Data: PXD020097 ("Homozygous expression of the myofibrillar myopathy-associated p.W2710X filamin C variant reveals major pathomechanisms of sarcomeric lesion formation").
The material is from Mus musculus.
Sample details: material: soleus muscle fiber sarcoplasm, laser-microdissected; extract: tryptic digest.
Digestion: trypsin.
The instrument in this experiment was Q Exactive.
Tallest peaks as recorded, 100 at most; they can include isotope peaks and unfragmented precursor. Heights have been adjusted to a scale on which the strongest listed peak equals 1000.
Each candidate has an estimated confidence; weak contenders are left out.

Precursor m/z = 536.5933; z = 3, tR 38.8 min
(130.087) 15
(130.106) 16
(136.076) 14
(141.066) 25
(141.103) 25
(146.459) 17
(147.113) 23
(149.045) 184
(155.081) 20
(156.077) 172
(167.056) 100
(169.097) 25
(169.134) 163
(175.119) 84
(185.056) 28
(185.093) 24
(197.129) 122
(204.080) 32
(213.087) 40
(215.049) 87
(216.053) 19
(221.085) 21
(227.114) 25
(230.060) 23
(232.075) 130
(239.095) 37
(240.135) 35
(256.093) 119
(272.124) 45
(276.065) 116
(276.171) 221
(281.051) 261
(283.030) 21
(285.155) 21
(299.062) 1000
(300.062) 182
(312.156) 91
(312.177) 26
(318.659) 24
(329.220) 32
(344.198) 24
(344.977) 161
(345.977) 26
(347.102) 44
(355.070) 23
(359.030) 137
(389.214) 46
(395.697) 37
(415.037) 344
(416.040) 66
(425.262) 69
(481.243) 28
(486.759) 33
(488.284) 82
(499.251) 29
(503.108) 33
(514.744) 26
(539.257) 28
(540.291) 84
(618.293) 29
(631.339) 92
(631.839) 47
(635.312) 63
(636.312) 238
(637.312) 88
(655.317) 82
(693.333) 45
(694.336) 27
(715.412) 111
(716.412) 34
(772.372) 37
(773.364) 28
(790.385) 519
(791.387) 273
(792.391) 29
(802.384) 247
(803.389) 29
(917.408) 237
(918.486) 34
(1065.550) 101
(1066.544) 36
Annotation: 156.077 y(1), 204.080 a(2), 227.114 y(2), 232.075 b(2), 312.156 DPV internal, 318.659 y(6)^2+, 344.198 PVF internal, 347.102 b(3), 395.697 y(8)^2+, 481.243 PPTNA internal, 539.257 y(5), 631.339 y(12)^2+, 631.839 y(12)^2+ iso1, 636.312 y(6), 637.312 y(6) iso1, 693.333 y(7), 694.336 y(7) iso1, 772.372 y(8)-18, 773.364 y(8)-17, 790.385 y(8), 791.387 y(8) iso1, 792.391 y(8) iso2, 918.486 y(9), 1065.550 y(10), 1066.544 y(10) iso1
Candidate peptides:
1) AC(cam)DPVFKPGPPTNAH - 0.99
PTMs: carbamidomethylation on C2
Formula: C71H106N20O21S
Calculated monoisotopic mass: 1606.7562 Da
Matched intensity: 30%
Backbone bonds with an ion: 10 of 14
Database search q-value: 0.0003
Protein match: Titin (Ttn, A2ASS6)
Protein positions: 25702-25716
Order taken from the database: A1-C2, P4-V5, P11-N13